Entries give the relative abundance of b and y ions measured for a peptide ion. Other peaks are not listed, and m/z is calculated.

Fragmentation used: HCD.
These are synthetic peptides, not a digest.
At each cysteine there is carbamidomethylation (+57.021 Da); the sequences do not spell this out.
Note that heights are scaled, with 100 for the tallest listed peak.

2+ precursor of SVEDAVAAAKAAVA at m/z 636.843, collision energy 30
187.108 9 b2
189.123 20 y2
260.160 4 y3
331.198 4 y4
459.293 14 y5
471.748 4 b10²⁺
502.214 21 b5
507.267 55 b11²⁺
530.330 12 y6
542.785 100 b12²⁺
592.320 68 b13²⁺
601.367 21 y7
672.320 61 b7
743.357 33 b8
771.472 10 y9
814.394 60 b9
942.489 19 b10
1013.526 11 b11
1084.563 10 b12

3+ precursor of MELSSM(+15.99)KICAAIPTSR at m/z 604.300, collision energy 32
175.119 6 y1
230.629 10 y4²⁺
261.090 62 b2
262.151 2 y2
363.199 3 y3
374.174 7 b3
460.251 100 y4
548.745 1 b9²⁺
558.813 9 y10²⁺
573.336 15 y5
584.264 2 b10²⁺
632.331 4 y11²⁺
644.373 20 y6
675.847 12 y12²⁺
715.410 18 y7
719.363 28 y13²⁺
724.851 1 b13²⁺
775.375 1 b14²⁺
775.905 25 y14²⁺
823.369 2 b7
840.426 10 y15²⁺
875.440 44 y8
936.453 2 b8
988.524 21 y9
1116.619 6 y10
1238.558 3 b11

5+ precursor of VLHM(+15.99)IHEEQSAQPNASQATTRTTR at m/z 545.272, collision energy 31
175.119 6 y1
213.160 3 b2
350.219 4 b3
368.209 2 y6²⁺
403.728 7 y7²⁺
435.229 24 y12³⁺
438.723 1 b7²⁺
467.757 11 y8²⁺
497.254 2 b4
503.245 7 b8²⁺
511.273 27 y9²⁺
546.791 39 y10²⁺
567.274 20 b9²⁺
603.813 33 y11²⁺
610.790 24 b10²⁺
646.309 11 b11²⁺
652.339 100 y12²⁺
710.338 8 b12²⁺
716.369 3 y13²⁺
747.397 3 b6
876.440 3 b7
1005.482 3 b8
1133.541 1 b9
1291.610 1 b11

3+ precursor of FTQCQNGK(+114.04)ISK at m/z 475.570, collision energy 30
147.113 46 y1
234.145 100 y2
249.123 42 b2
295.187 4 y4²⁺
323.698 5 y5²⁺
347.229 75 y3
377.182 13 b3
380.719 5 y6²⁺
444.749 4 y7²⁺
524.764 21 y8²⁺
537.213 20 b4
588.793 16 y9²⁺
589.367 24 y4
639.317 25 y10²⁺
646.388 84 y5
665.271 10 b5
760.431 52 y6
836.336 6 b7
888.490 15 y7
1048.520 31 y8

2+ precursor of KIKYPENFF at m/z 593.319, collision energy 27
166.086 35 y1
242.186 19 b2
313.155 59 y2
370.281 18 b3
380.224 7 b6²⁺
427.198 7 y3
437.245 18 b7²⁺
510.779 100 b8²⁺
533.345 41 b4
556.240 1 y4
630.397 4 b5
653.293 67 y5
759.440 26 b6
816.356 30 y6
873.483 49 b7
944.451 43 y7
1020.551 20 b8
1057.535 28 y8